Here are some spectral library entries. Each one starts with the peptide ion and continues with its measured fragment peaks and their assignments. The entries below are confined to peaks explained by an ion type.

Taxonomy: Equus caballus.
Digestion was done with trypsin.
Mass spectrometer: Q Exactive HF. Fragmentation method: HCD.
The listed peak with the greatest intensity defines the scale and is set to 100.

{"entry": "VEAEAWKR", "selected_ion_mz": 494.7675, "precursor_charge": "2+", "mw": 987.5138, "productMz": [72.082, 84.045, 84.082, 102.056, 173.093, 175.120, 201.089, 201.125, 229.120, 280.667, 300.157, 303.214, 380.709, 436.228, 445.232, 489.294, 560.332, 689.377, 760.413, 889.453], "abundance": [100, 7, 25, 14, 7, 26, 6, 75, 60, 4, 9, 4, 17, 18, 10, 15, 30, 19, 96, 33], "annotation": ["immonium V", "immonium E-H2O", "immonium K-NH3", "immonium E", "int EA-CO", "y1", "int EA", "a2", "b2", "y4 2+", "b3", "y2", "y6 2+", "y7-H2O 2+", "y7 2+", "y3", "y4", "y5", "y6", "y7"]}
Chance of being right: 0.99

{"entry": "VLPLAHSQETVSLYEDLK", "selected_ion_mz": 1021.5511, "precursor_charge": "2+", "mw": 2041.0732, "productMz": [147.114, 183.150, 185.166, 201.124, 209.105, 211.145, 213.161, 260.198, 282.183, 310.214, 375.226, 408.142, 419.242, 423.300, 466.341, 486.260, 494.335, 504.268, 506.272, 521.227, 603.399, 622.842, 631.397, 649.318, 667.332, 718.430, 763.384, 765.884, 766.378, 774.884, 780.422, 801.401, 801.901, 810.402, 867.451, 906.463, 915.472, 963.495, 966.517, 972.017, 975.525, 1012.549, 1050.527, 1058.557, 1067.569, 1157.651, 1175.654, 1196.603, 1244.674, 1262.692, 1307.651, 1324.673, 1375.762, 1394.690, 1411.700, 1530.752, 1538.813, 1548.765, 1619.804, 1782.901], "abundance": [19, 10, 15, 4, 6, 15, 14, 31, 20, 11, 13, 10, 10, 4, 3, 3, 10, 11, 3, 3, 7, 4, 12, 3, 15, 5, 4, 4, 7, 22, 8, 3, 4, 13, 23, 16, 100, 8, 5, 9, 5, 8, 6, 3, 9, 5, 8, 12, 4, 5, 4, 9, 3, 4, 38, 4, 4, 30, 13, 9], "annotation": ["y1", "int LP-CO", "a2", "int TV", "int AH", "int LP", "b2", "y2", "int PLA", "b3", "y3", "int YED", "int PLAH", "b4", "a5", "y4-H2O", "b5", "y4", "int PLAHS", "int LYED", "a6", "b12-H2O 2+", "b6", "y5-H2O", "y5", "b7", "y6-NH3", "y13-H2O 2+", "y13-NH3 2+", "y13 2+", "y6", "y14-H2O 2+", "y14-H2O 2+ iso1", "y14 2+", "y7", "y16-H2O 2+", "y16 2+", "y17-NH3 2+", "y8", "y17 2+", "b9", "prec-H2O 2+", "y9-NH3", "b10-H2O", "y9", "b11-H2O", "b11", "y10", "b12-H2O", "b12", "y11-NH3", "y11", "b13", "y12-NH3", "y12", "y13-H2O", "b14", "y13", "y14", "b16"]}
Chance of being right: 0.99